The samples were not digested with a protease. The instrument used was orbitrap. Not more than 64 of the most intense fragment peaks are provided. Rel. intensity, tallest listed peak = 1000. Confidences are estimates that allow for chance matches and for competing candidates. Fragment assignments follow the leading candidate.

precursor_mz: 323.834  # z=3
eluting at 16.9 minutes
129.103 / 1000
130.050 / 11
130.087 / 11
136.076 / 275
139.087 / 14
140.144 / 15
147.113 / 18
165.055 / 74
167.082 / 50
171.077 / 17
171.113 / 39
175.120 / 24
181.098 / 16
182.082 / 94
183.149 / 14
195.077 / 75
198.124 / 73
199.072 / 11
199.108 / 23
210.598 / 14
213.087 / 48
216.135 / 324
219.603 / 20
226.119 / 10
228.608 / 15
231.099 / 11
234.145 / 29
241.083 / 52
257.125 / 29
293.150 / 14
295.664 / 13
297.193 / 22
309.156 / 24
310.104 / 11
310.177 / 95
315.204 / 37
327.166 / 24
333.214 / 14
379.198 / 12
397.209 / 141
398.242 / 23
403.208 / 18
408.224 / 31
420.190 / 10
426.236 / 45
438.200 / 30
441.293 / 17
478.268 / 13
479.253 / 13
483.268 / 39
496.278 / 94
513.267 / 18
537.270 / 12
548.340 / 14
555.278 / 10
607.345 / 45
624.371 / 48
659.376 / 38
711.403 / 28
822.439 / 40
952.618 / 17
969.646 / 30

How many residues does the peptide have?
8 amino acid residues.

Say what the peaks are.
136.076 → Imm-Y
182.082 → y1
199.108 → y3++
228.608 → b4-H2O++
231.099 → a2
241.083 → b2-H2O
293.150 → y2-NH3
297.193 → internal SKV-H2O
310.177 → y2
315.204 → internal SKV
379.198 → y3-H2O
397.209 → y3
478.268 → y4-H2O
479.253 → y4-NH3
496.278 → y4
555.278 → b5-H2O
607.345 → y5-NH3
624.371 → y5
711.403 → y6
822.439 → y7-H2O

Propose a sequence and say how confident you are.
EESKVSKY [secure]

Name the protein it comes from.
Zinc finger protein 148 (ZNF148, Q9UQR1), residues 418 to 425.

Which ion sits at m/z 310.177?
Assignment for m/z 310.177: y2, i.e. the last 2 residues (KY), charge 1+.

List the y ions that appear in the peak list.
y1, y2, y3, y4, y5 and y6.